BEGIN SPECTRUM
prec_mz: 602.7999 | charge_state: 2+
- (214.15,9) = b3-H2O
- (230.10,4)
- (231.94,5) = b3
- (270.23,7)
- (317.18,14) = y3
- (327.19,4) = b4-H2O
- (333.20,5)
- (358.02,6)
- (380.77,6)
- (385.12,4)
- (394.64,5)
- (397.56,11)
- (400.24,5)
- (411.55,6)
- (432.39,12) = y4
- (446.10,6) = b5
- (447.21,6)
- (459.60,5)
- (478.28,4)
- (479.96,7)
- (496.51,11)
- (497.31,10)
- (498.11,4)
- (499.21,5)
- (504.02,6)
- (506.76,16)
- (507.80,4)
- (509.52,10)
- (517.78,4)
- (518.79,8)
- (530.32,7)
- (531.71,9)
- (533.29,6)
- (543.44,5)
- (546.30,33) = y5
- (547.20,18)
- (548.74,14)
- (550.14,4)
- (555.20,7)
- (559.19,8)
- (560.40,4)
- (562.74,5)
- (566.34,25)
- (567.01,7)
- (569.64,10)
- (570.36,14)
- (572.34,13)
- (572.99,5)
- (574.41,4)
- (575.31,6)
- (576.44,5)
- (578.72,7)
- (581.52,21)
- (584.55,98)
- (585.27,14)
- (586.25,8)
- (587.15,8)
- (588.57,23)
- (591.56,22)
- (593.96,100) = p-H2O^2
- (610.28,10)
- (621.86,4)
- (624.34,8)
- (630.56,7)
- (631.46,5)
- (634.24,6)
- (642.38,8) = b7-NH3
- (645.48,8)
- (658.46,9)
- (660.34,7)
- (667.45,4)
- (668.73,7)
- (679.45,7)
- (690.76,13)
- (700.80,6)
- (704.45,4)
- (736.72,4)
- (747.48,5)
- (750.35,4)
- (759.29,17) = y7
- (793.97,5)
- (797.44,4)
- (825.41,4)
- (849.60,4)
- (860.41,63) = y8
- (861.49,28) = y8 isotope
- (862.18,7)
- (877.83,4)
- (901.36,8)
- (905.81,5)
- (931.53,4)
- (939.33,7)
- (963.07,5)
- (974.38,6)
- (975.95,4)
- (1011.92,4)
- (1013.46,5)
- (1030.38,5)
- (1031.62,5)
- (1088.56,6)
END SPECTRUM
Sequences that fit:
1) SSGITNVNDAAR | confident, 99%
Mods: none
Formula: C47H81N17O20
Calculated mass: 1203.5844 Da
Share of listed intensity explained: 29%
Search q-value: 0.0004
Protein's organism: Ceratopteris richardii
Observed mass: 1203.585 Da

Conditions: The sample under study is from Ceratopteris richardii. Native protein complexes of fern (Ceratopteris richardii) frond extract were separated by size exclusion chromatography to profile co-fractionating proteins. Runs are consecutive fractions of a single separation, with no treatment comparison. The sample: run type: fraction series; material: frond extract; extract: native extract, size exclusion chromatography. Proteins were digested with trypsin. Acquisition instrument: Orbitrap Fusion. Fragment m/z values are accurate only to about 0.5.